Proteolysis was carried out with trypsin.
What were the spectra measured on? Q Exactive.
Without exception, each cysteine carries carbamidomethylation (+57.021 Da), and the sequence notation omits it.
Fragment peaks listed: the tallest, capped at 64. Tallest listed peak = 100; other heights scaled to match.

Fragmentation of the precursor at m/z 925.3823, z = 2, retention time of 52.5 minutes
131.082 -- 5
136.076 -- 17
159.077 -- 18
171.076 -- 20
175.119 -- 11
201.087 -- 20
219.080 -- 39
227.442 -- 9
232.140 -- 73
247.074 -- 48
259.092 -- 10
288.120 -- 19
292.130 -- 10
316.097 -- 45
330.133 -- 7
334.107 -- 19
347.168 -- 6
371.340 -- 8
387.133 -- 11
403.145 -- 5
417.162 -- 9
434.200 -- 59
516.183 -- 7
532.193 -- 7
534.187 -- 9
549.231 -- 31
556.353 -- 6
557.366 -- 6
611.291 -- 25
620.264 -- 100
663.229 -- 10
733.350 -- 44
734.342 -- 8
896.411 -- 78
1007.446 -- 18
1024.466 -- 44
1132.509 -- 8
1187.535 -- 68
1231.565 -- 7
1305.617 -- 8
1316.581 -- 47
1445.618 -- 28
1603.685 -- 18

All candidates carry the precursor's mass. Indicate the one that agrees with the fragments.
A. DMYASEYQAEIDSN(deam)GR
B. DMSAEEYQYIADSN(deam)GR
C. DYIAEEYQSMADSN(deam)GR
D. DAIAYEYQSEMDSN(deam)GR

Answer: B, DMSAEEYQYIADSN(deam)GR.

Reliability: firm
Explained peaks: 131.082 -> internal SA-CO, 136.076 -> imm. Y, 159.077 -> internal SA, 175.119 -> y1, 201.087 -> internal AE, 219.080 -> a2, 232.140 -> y2, 247.074 -> b2, 259.092 -> internal EE, 288.120 -> internal SAE, 292.130 -> internal YQ, 316.097 -> b3-H2O, 330.133 -> internal AEE, 334.107 -> b3, 347.168 -> y3, 387.133 -> b4-H2O, 417.162 -> internal SAEE, 434.200 -> y4, 534.187 -> b5, 549.231 -> y5, 620.264 -> y6, 663.229 -> b6, 733.350 -> y7, 896.411 -> y8, 1007.446 -> y9-NH3, 1024.466 -> y9, 1187.535 -> y10, 1316.581 -> y11, 1445.618 -> y12, 1603.685 -> y14